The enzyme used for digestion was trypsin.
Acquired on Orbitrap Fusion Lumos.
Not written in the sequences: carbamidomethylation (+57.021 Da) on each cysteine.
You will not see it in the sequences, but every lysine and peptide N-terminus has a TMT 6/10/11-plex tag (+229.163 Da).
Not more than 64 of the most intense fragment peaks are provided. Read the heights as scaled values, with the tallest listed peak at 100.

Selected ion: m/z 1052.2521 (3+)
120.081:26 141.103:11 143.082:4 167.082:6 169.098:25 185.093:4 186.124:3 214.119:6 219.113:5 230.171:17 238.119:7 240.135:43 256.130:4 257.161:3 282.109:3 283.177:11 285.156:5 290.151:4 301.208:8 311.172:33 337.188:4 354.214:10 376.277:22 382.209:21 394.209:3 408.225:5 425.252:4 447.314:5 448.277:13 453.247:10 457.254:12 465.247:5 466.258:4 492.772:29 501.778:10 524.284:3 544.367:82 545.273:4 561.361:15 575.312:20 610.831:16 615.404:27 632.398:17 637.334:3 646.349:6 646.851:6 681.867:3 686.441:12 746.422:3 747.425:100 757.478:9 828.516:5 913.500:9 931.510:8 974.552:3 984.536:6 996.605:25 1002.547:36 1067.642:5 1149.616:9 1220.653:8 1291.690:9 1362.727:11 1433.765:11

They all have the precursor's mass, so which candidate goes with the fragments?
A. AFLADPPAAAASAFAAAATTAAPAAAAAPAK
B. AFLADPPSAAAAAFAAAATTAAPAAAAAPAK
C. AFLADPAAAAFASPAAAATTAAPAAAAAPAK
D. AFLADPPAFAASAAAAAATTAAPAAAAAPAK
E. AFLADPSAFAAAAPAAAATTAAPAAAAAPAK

AFLADPSAFAAAAPAAAATTAAPAAAAAPAK, option E. For the b and y ions, the match counts are 14 for A, 14 for B, 15 for C, 14 for D and 21 for E.

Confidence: near certain, 99%
Identified fragments:
F immonium: 120.081
int(AP-CO): 141.103
int(AA): 143.082
int(PS-H2O): 167.082
int(AP): 169.098
int(PS): 185.093
int(AAA): 214.119
int(AF): 219.113
intact tag: 230.171
int(PSA-H2O): 238.119
int(AAP): 240.135
int(PSA): 256.130
int(AAAA): 285.156
int(AFA): 290.151
b1+: 301.208
int(AAAP): 311.172
y1+: 376.277
int(PAAAA): 382.209
y2+: 447.314
b2+: 448.277
int(PAAAAA): 453.247
y3+: 544.367
int(PSAFAA): 545.273
b3+: 561.361
y4+: 615.404
b4+: 632.398
y5+: 686.441
b5+: 747.425
y6+: 757.478
y7+: 828.516
b7-H2O+: 913.500
b7+: 931.510
a8+: 974.552
b8-H2O+: 984.536
y9+: 996.605
b8+: 1002.547
y10+: 1067.642
b9+: 1149.616
b10+: 1220.653
b11+: 1291.690
b12+: 1362.727
b13+: 1433.765